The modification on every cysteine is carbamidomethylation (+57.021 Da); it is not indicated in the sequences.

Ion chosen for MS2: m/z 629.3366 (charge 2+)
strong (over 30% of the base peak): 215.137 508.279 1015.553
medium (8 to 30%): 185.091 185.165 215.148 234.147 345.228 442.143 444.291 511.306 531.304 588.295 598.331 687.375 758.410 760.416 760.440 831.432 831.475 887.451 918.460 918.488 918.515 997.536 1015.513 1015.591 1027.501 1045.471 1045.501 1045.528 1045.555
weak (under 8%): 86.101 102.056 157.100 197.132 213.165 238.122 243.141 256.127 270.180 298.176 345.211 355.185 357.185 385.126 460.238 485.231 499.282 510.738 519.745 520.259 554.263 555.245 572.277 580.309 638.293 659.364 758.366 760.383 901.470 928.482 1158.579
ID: VLGTEAVQDPTK, 0.90
Chemical formula: C54H92N14O20
Calculated monoisotopic mass: 1256.6612 Da
Precursor mass error: -2.1 ppm
Intensity explained: 15%
Backbone bonds with an ion: 9 of 11
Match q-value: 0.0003
Protein: U4/U6 small nuclear ribonucleoprotein Prp3 (PRPF3, O43395)
Precursor neutral mass: 1256.659 Da
Residues whose order the peaks leave open: P10-K12
Assignments: 345.211 is y3+ | 460.238 is y4+ | 588.295 is y5+ | 687.375 is y6+ | 758.410 is y7+ | 887.451 is y8+ | 1045.528 is y10+ | 1158.579 is y11+ | 270.180 is b3+ | 1027.501 is y10-H2O+ | 185.165 is a2+

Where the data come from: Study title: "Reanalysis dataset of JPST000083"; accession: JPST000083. Species sampled: Homo sapiens. Proteolysis: trypsin. MS/MS acquired on TripleTOF 5600.